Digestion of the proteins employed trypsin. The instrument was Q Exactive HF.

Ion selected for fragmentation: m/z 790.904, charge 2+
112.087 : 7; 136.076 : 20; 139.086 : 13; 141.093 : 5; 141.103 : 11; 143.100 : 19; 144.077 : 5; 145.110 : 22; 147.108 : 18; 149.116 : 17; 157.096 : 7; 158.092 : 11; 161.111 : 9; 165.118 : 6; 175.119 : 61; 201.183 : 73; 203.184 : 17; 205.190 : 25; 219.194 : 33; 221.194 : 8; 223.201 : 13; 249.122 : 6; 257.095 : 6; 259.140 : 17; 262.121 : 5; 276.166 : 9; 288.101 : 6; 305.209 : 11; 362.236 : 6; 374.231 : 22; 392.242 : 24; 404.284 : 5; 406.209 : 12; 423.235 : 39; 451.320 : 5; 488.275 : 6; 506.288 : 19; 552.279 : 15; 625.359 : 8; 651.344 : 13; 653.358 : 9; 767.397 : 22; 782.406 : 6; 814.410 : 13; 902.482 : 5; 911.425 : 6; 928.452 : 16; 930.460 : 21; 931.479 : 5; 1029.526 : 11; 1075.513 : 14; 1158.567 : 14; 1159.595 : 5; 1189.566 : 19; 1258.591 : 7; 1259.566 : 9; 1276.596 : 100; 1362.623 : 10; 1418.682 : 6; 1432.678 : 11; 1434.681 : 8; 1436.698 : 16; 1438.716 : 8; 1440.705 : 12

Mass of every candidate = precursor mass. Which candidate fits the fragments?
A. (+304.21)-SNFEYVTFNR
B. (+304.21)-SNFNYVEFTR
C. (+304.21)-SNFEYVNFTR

The answer is (+304.21)-SNFNYVEFTR, option B. b and y ions matched: 8 for A, 16 for B and 11 for C.

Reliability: very high
Annotation:
- R-NH3 immonium, 112.087
- Y immonium, 136.076
- y(1)-NH3, 158.092
- y(1), 175.119
- internal FT, 249.122
- y(2)-NH3, 259.140
- internal NF, 262.121
- y(2), 276.166
- b(1), 392.242
- y(3)-NH3, 406.209
- y(3), 423.235
- b(2)-H2O, 488.275
- b(2), 506.288
- y(4), 552.279
- a(3), 625.359
- y(5), 651.344
- b(3), 653.358
- b(4), 767.397
- y(6), 814.410
- y(7)-NH3, 911.425
- y(7), 928.452
- b(5), 930.460
- b(6), 1029.526
- y(8), 1075.513
- b(7), 1158.567
- y(9), 1189.566